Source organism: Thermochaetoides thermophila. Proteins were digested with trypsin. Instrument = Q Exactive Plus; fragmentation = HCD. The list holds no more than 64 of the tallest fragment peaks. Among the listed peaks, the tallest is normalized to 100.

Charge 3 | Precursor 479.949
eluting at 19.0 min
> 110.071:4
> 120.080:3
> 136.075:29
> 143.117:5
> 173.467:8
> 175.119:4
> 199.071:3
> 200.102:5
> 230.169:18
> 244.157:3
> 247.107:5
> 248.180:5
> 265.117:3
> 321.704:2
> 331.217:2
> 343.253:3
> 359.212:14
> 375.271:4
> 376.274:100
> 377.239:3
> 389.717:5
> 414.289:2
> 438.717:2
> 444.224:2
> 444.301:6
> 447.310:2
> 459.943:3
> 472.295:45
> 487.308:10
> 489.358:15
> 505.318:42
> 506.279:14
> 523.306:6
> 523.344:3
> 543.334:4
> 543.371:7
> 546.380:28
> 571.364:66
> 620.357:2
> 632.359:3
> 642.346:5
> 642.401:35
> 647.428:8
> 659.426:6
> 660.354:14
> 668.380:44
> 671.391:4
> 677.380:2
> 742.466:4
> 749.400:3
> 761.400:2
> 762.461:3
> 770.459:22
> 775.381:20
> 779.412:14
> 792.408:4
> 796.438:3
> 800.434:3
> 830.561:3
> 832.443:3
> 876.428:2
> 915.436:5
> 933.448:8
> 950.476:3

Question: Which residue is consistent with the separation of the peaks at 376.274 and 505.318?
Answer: The match is glutamate (E): gap 129.044, residue mass 129.043.

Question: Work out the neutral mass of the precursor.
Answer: 1436.825 Da. Working: subtract the proton mass 1.00728 from the m/z, then multiply by 3.

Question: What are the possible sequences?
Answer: [TMT6plex]-ELVAQYEK[TMT6plex] (confidence 0.99)

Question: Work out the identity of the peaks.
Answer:
136.08	imm(Y)
200.10	int. AQ
230.17	whole tag
244.16	y2-H2O²⁺
331.22	a1
359.21	b1
376.27	y1
389.72	y4-H2O²⁺
444.30	a2
472.30	b2
487.31	y2-H2O
505.32	y2
543.37	a3
571.36	b3
642.40	b4
668.38	y3
742.47	a5
770.46	b5
779.41	y4-NH3
796.44	y4

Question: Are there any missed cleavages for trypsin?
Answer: Zero.

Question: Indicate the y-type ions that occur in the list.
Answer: y1, y2, y3 and y4.

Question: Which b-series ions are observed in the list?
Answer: b1, b2, b3, b4 and b5.

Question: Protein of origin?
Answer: Elongation factor G, mitochondrial (MEF1, G0SBX5, Chaetomium thermophilum), residues 1277 to 1284.